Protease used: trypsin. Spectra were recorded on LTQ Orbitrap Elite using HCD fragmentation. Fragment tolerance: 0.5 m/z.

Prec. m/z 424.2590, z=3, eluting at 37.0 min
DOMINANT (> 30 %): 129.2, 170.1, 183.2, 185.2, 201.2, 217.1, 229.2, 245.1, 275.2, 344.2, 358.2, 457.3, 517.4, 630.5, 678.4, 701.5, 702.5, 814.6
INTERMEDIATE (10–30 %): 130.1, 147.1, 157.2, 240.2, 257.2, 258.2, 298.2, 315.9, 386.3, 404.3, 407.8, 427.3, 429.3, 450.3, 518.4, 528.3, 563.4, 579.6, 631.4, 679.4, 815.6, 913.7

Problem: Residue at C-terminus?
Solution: Lysine (K)

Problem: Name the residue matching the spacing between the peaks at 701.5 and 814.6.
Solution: The separation is 113.1, consistent with leucine or isoleucine (L/I) at residue mass 113.1.

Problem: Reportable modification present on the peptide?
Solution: No modification to report.

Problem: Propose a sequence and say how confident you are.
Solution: LDEVIAIIEKK, 0.99

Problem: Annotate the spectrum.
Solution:
y1-H2O	129.2
y1	147.1
a2	201.2
b2	229.2
y2-H2O	257.2
y2-NH3	258.2
y2	275.2
y5++	315.9
b3	358.2
y3-H2O	386.3
y3	404.3
y7++	407.8
a4	429.3
b4	457.3
y4	517.4
y4 isotope	518.4
y10++	579.6
y5	630.5
y5 isotope	631.4
y6	701.5
y6 isotope	702.5
y7	814.6
y7 isotope	815.6
y8	913.7

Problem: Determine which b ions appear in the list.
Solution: b2, b3 and b4.